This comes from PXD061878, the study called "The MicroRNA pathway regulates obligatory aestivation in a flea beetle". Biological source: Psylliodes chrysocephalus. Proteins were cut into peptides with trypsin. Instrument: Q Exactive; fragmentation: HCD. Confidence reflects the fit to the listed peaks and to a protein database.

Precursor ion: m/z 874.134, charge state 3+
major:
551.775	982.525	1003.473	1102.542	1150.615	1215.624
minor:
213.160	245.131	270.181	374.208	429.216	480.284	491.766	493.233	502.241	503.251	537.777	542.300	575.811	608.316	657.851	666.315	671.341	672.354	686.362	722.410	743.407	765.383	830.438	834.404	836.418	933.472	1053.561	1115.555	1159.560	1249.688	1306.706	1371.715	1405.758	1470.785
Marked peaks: 480.28 = y4, 722.41 = y6, 982.53 = y8, 491.77 = y8++, 1053.56 = y9, 1150.62 = y10, 575.81 = y10++, 1249.69 = y11, 1306.71 = y12, 1003.47 = b9, 502.24 = b9++, 1102.54 = b10, 551.78 = b10++, 1215.62 = b11, 608.32 = b11++, 657.85 = b12++, 1371.72 = b13, 686.36 = b13++, 1470.79 = b14, 493.23 = b9-H2O++, 213.16 = internal VI, 270.18 = internal IVG, 374.21 = internal PYL, 429.22 = internal PAPY, 503.25 = internal PYLE, 542.30 = internal PAPYL, 666.32 = internal PYLEY, 671.34 = internal PAPYLE, 765.38 = internal PYLEYV
Ranking: {"KGPIN[+0.9840]DFTEVIVGVPAPYLEYVAK": "80%", "other": "20%"}
Observed mass: 2619.380 Da